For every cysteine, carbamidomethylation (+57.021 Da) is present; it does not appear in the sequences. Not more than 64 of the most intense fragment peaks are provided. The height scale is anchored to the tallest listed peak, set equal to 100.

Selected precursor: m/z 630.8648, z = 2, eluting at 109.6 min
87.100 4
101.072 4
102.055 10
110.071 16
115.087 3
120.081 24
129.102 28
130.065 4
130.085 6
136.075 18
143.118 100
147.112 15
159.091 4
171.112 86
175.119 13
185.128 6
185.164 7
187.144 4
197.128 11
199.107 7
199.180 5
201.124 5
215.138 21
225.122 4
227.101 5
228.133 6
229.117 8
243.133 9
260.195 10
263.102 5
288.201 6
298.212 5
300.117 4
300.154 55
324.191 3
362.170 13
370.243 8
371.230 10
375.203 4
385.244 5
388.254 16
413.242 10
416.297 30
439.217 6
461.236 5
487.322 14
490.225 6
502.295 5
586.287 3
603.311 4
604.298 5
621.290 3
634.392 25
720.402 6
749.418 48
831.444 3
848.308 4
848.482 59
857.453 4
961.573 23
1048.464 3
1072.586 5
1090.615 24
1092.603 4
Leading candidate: AVEIVDFVQLK
Assignment confidence: 0.99
Could also be: n/a
Molecular formula: C59H97N13O17; Theoretical neutral mass: 1259.7125 Da; Precursor error: +2.0 ppm; Bond coverage: 9 of 10; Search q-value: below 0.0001; Protein match: Non-homologous end joining protein Ku (ku, A0ABN3Z7J4); Residues: 90-100; Protein's organism: Bacillus atrophaeus; Neutral mass: 1259.715 Da
Ion assignments:
immonium Q	101.072
immonium E	102.055
immonium F	120.081
y1-H2O	129.102
y1-NH3	130.085
a2	143.118
y1	147.112
b2	171.112
VE-CO internal	201.124
EI-CO internal	215.138
EI-H2O internal	225.122
VQ internal	228.133
VE internal	229.117
EI internal	243.133
y2	260.195
DF internal	263.102
b3	300.154
VDF internal	362.170
y3-H2O	370.243
y3-NH3	371.230
FVQ internal	375.203
a4	385.244
y3	388.254
b4	413.242
VDFV internal	461.236
y4	487.322
DFVQ internal	490.225
y5	634.392
y6	749.418
y7	848.482
y8	961.573
y9	1090.615

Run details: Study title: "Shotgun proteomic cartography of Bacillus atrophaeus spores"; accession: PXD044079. Organism of origin: Bacillus atrophaeus ATCC 9372. Sample conditions: strain: ATCC 9372; material: spores; extract: SDS-PAGE single band, trypsin digest. Peptides were produced with trypsin as the protease. Note that the instrument was Q Exactive HF.